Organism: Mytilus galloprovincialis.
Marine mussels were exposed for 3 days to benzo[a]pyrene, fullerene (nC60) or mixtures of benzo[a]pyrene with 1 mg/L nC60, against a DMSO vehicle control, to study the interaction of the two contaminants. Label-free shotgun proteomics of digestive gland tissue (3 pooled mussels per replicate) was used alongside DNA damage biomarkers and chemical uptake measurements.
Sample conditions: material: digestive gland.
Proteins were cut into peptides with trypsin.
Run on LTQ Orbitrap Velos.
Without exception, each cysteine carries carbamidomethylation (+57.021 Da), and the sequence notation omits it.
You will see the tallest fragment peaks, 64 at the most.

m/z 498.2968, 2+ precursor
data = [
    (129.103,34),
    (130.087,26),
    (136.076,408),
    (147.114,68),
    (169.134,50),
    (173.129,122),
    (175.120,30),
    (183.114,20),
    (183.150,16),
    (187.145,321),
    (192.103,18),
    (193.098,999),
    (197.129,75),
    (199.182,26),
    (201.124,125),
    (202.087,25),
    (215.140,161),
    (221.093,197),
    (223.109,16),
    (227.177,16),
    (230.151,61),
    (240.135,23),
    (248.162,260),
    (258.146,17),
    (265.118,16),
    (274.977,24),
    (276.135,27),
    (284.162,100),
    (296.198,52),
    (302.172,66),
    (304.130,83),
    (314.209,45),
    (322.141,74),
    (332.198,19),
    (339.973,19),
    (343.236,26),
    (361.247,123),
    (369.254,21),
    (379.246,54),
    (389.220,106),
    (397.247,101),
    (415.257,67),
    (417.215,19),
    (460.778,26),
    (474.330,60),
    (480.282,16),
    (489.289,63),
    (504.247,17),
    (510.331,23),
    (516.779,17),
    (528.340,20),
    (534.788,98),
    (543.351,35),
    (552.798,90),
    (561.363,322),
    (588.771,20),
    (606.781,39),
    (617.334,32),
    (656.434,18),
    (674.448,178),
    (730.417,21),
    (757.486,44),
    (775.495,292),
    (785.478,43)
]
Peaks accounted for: 147.114 y1, 248.162 y2, 361.247 y3, 474.330 y4, 561.363 y5, 674.448 y6, 775.495 y7, 221.093 b2, 322.141 b3, 129.103 y1-H2O, 130.087 y1-NH3, 230.151 y2-H2O, 343.236 y3-H2O, 543.351 y5-H2O, 656.434 y6-H2O, 757.486 y7-H2O, 379.246 y7-H2O²⁺, 460.778 y8-H2O²⁺, 304.130 b3-H2O, 417.215 b4-H2O, 504.247 b5-H2O, 617.334 b6-H2O, 730.417 b7-H2O, 193.098 a2, 489.289 precursor-H2O²⁺, 173.129 LS-CO internal, 183.114 LS-H2O internal, 187.145 TL-CO internal, 197.129 TL-H2O internal, 199.182 LL-CO internal, 201.124 LS internal, 215.140 TL internal, 227.177 LL internal, 265.118 YT internal, 284.162 TLS-H2O internal, 296.198 LSL-H2O internal, 302.172 TLS internal, 314.209 LSL internal, 415.257 TLSL internal, 136.076 imm(Y)
Proposed peptides: {"GYTLSLLTK": "high, 99%"}
Molecular formula: C46H78N10O14
Mass error: +9.2 ppm
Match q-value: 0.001
Protein: Plastin-3 (MGAL_10B016256, A0A8B6C763)